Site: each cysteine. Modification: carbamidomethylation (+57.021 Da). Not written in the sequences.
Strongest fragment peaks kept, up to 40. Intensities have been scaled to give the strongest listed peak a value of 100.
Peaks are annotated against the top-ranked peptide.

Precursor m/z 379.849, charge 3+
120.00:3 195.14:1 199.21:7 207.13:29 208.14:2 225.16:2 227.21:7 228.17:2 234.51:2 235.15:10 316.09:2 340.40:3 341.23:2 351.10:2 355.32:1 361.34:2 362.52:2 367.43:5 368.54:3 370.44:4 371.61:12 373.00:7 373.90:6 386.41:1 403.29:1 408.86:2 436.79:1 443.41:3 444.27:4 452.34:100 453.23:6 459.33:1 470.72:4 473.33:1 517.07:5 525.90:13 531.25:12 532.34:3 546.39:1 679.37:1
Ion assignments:
679.37: y6+
340.40: y6++
408.86: y7++ +H
452.34: y8++ +S
525.90: y9++ +F
235.15: b2+ +SF
207.13: a2+
120.00: F immonium
Proposed peptide: SFSHFEQGAK
Posterior probability: 99%
PTMs: none; Chemical formula: C51H72N14O16; Monoisotopic mass: 1136.5251 Da; Explained intensity: 58%; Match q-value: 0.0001; Measured neutral mass: 1136.525 Da; Stretches of unproven order: F5-K10

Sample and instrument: Organism: Trypanosoma brucei brucei TREU927. Sample conditions: strain: TREU927; material: affinity-purified mitoribosomal small subunit assembly intermediate. Digestion: trypsin. The peptides were measured on LTQ Orbitrap Elite. Expect fragment mass errors of up to 0.5 m/z.